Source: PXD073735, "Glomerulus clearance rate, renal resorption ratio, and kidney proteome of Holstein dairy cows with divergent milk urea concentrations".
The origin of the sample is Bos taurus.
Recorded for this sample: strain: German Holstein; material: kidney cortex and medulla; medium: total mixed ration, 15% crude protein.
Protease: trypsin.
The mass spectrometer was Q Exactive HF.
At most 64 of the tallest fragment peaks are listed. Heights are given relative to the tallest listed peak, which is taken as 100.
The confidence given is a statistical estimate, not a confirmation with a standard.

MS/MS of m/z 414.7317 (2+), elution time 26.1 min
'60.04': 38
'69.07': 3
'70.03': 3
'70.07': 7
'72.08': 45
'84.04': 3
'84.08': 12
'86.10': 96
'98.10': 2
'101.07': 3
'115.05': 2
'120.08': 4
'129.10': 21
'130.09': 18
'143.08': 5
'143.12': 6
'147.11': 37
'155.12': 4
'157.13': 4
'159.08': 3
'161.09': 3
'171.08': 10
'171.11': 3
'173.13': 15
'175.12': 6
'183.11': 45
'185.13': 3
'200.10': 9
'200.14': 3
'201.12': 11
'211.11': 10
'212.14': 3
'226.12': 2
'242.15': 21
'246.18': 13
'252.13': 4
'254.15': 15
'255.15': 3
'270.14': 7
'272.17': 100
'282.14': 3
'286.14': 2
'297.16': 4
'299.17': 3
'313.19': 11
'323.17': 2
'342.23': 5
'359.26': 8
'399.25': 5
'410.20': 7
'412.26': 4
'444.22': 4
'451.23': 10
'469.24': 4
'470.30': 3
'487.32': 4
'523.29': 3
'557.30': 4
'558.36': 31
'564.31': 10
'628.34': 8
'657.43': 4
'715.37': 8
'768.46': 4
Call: DIQSLPR
Certainty: 0.45
Also possible: [Acetyl]-KGESLPR, 0.15
More than one sequence is compatible with the scan.
Peaks accounted for, assuming the first:
'60.04': 38 = S immonium
'69.07': 3 = ?
'70.03': 3 = ?
'70.07': 7 = P immonium
'72.08': 45 = ?
'84.04': 3 = Q-NH3 immonium
'84.08': 12 = ?
'86.10': 96 = L/I immonium
'98.10': 2 = ?
'101.07': 3 = Q immonium
'115.05': 2 = ?
'120.08': 4 = ?
'129.10': 21 = ?
'130.09': 18 = ?
'143.08': 5 = ?
'143.12': 6 = ?
'147.11': 37 = ?
'155.12': 4 = ?
'157.13': 4 = ?
'159.08': 3 = ?
'161.09': 3 = ?
'171.08': 10 = ?
'171.11': 3 = ?
'173.13': 15 = ?
'175.12': 6 = y1
'183.11': 45 = ?
'185.13': 3 = ?
'200.10': 9 = ?
'200.14': 3 = ?
'201.12': 11 = a2
'211.11': 10 = b2-H2O
'212.14': 3 = ?
'226.12': 2 = ?
'242.15': 21 = ?
'246.18': 13 = ?
'252.13': 4 = ?
'254.15': 15 = ?
'255.15': 3 = y2-NH3
'270.14': 7 = ?
'272.17': 100 = y2
'282.14': 3 = ?
'286.14': 2 = ?
'297.16': 4 = ?
'299.17': 3 = ?
'313.19': 11 = ?
'323.17': 2 = ?
'342.23': 5 = ?
'359.26': 8 = ?
'399.25': 5 = ?
'410.20': 7 = ?
'412.26': 4 = ?
'444.22': 4 = b4
'451.23': 10 = ?
'469.24': 4 = ?
'470.30': 3 = ?
'487.32': 4 = ?
'523.29': 3 = ?
'557.30': 4 = b5
'558.36': 31 = ?
'564.31': 10 = ?
'628.34': 8 = ?
'657.43': 4 = ?
'715.37': 8 = ?
'768.46': 4 = ?